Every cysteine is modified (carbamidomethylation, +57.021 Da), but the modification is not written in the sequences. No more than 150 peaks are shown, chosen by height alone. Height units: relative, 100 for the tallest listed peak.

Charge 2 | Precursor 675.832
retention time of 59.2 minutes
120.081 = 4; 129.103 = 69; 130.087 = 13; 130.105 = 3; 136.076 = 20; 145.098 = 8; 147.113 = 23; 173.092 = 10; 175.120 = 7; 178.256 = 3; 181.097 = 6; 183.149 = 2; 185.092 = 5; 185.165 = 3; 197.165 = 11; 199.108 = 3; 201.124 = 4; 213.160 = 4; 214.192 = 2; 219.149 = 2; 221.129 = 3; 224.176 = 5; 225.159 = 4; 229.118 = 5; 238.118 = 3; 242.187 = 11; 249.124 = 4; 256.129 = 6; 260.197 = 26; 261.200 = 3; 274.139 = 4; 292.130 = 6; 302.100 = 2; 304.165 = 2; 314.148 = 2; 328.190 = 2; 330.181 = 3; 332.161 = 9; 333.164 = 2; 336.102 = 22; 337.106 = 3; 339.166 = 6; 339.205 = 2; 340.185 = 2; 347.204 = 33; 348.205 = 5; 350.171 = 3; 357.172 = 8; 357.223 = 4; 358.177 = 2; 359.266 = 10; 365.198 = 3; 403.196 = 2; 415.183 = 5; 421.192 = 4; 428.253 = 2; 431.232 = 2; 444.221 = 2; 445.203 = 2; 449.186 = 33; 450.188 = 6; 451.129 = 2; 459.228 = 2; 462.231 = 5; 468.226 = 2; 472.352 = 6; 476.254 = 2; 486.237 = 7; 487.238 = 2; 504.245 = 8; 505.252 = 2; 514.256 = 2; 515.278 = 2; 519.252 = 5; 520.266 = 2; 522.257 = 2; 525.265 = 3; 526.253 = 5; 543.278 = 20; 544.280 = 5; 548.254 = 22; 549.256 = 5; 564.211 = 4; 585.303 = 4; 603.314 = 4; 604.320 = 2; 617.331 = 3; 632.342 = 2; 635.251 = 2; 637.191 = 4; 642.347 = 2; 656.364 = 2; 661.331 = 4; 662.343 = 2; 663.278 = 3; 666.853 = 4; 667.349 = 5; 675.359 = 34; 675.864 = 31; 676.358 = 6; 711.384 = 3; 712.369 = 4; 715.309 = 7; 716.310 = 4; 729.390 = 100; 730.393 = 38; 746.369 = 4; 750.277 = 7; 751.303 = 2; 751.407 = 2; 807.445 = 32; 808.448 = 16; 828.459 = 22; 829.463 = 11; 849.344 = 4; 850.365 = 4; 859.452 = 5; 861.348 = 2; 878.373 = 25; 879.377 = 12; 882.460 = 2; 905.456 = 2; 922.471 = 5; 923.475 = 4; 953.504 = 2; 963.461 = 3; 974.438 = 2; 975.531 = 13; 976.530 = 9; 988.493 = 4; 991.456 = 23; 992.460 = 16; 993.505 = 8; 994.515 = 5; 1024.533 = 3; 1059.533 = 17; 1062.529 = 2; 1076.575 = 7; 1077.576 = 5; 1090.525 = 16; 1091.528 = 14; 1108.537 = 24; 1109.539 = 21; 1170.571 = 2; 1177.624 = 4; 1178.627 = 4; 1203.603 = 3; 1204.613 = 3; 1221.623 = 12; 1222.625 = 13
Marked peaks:
136.08 imm. Y
175.12 y1
292.13 b2
304.17 y2
486.24 y8-NH3++
617.33 y5
746.37 y6
859.45 y7
988.49 y8
1059.53 y9
1170.57 y10-NH3
Putative peptide: YQAELEALEER - 0.90
PTMs: none; Chemical formula: C58H91N15O22; Cleavages seen: 7 of 10; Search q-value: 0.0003; Residues the ladder does not order: Y1-Q2, A7-E9

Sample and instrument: The sample under study is from Moorella thermoacetica ATCC 39073. Recorded for this sample: strain: ATCC 39073. The protease used was trypsin. Spectra were recorded on Orbitrap Fusion Lumos using HCD fragmentation.